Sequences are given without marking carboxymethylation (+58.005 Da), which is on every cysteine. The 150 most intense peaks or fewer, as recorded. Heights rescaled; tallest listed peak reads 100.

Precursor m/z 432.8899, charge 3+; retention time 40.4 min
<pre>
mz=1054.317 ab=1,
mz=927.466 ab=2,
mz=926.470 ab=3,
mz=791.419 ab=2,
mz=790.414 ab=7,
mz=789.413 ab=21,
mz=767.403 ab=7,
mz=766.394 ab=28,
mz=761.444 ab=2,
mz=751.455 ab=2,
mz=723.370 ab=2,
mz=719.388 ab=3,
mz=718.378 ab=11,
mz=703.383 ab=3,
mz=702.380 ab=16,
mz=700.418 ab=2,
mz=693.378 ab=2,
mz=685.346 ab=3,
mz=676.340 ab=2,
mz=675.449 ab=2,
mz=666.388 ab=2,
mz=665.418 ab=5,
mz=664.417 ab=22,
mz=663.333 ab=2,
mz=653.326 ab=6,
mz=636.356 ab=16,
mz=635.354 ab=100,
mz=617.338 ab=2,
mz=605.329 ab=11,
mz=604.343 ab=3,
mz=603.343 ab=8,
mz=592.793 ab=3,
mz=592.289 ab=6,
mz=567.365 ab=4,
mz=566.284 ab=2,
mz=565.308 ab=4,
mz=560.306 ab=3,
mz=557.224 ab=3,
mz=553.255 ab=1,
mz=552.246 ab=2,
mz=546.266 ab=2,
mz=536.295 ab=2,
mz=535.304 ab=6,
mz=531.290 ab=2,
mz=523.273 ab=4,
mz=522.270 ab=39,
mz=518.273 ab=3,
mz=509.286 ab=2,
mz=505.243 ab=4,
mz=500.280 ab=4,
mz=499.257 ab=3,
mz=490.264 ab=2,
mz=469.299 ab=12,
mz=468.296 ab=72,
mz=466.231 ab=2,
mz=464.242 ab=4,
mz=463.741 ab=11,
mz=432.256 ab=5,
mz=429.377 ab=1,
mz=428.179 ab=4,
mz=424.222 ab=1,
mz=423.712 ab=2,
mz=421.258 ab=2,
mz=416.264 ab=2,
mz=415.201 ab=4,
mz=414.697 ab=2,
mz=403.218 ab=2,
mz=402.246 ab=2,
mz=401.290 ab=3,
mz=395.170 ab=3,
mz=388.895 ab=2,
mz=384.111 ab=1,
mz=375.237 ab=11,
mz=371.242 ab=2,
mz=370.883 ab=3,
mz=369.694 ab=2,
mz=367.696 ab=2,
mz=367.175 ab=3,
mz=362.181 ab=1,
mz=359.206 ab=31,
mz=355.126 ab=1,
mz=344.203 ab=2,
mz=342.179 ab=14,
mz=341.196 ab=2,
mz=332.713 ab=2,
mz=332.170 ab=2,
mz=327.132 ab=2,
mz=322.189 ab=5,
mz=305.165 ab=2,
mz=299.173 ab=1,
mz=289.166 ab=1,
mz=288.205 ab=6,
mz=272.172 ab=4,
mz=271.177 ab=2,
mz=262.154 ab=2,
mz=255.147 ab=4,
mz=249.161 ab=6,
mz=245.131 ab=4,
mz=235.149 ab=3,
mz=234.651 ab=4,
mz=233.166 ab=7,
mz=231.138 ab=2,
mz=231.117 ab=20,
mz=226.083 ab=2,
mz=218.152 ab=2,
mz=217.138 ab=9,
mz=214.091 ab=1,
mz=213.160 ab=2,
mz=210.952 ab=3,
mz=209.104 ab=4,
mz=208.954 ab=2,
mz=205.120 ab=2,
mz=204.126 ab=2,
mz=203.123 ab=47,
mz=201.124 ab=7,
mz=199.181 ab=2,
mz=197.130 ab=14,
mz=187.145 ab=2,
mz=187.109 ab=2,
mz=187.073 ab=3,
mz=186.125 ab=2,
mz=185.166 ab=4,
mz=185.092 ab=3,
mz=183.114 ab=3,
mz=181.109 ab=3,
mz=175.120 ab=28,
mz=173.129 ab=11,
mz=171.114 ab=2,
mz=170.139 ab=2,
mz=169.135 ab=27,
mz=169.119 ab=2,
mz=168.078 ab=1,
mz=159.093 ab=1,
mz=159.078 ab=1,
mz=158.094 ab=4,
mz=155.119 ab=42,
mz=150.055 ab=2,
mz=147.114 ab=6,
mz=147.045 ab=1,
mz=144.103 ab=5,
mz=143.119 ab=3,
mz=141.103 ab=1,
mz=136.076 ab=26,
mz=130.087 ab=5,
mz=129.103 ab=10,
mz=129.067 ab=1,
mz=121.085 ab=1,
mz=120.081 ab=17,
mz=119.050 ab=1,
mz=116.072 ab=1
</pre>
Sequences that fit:
1) LGEAHADLDSLR [0.90]
Modified residues: none; Precursor mass error: +0.7 ppm; Share of listed intensity explained: 14%; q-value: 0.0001; Species: Mus musculus
Assignments: 175.120 [y1], 789.413 [y7], 718.378 [y6], 463.741 [y8^2], 375.237 [y3], 603.343 [y5], 790.414 [y7 13C], 288.205 [y2], 592.289 [y11^2], 464.242 [y8^2 13C], 158.094 [y1-NH3], 143.119 [a2], 592.793 [y11^2 13C], 499.257 [y9^2], 926.470 [y8], 604.343 [y5 13C], 927.466 [y8 13C], 490.264 [y4], 791.419 [y7 13C2], 271.177 [y2-NH3], 171.114 [b2]
Apparently also in the isolation window: VMLYPSR, 2+, precursor 433.23. Ions: 231.117 [b2], 262.154 [y2], 344.203 [b3], 359.206 [y3], 522.270 [y4], 635.354 [y5], 766.394 [y6]

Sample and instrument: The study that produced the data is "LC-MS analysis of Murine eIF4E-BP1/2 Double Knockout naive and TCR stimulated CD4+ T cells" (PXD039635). Sample species: Mus musculus. Proteomes of naive CD4+ T cells from eIF4E-BP1/2 double knockout and wild type mice are compared before and after 48 h TCR stimulation. The design tests the effect of loss of the eIF4E-binding proteins and of T cell stimulation. Conditions of this sample: material: CD4+ T cells. The proteins were cleaved with trypsin. Recorded on Orbitrap Fusion.